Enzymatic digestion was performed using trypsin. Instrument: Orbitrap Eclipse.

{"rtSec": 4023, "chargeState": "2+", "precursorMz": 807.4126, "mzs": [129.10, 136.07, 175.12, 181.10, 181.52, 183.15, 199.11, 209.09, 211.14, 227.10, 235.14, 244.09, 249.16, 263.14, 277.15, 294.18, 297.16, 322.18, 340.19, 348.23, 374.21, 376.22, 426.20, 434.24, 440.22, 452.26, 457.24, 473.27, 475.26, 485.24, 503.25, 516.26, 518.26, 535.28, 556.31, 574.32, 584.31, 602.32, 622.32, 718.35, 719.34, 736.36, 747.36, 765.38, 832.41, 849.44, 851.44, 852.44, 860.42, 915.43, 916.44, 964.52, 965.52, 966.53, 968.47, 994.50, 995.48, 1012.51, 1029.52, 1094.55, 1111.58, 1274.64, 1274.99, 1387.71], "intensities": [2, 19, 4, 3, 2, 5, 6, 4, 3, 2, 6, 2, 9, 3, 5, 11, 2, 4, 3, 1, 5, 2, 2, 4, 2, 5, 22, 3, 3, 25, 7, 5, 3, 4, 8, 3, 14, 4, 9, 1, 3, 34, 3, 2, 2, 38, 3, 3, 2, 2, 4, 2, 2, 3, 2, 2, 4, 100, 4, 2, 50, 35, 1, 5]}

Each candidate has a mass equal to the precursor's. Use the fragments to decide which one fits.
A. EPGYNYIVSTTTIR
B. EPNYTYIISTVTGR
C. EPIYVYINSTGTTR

C, peptide EPIYVYINSTGTTR.

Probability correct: 0.99
Fragment matches:
- imm Y, 136.07
- y_1, 175.12
- internal PI-CO, 183.15
- a_2, 199.11
- b_2-H2O, 209.09
- internal PI, 211.14
- b_2, 227.10
- internal YV-CO, 235.14
- internal IY-CO, 249.16
- internal YV, 263.14
- internal IY, 277.15
- b_3-H2O, 322.18
- b_3, 340.19
- internal PIY, 374.21
- internal IYV, 376.22
- internal YVY, 426.20
- y_4, 434.24
- internal PIYV, 473.27
- a_4, 475.26
- b_4-H2O, 485.24
- b_4, 503.25
- y_5-NH3, 518.26
- y_5, 535.28
- a_5, 574.32
- b_5-H2O, 584.31
- b_5, 602.32
- y_6, 622.32
- y_7-H2O, 718.35
- y_7-NH3, 719.34
- y_7, 736.36
- b_6-H2O, 747.36
- b_6, 765.38
- y_8-NH3, 832.41
- y_8, 849.44
- y_9-H2O, 994.50
- y_9-NH3, 995.48
- y_9, 1012.51
- y_10-NH3, 1094.55
- y_10, 1111.58
- y_11, 1274.64
- y_12, 1387.71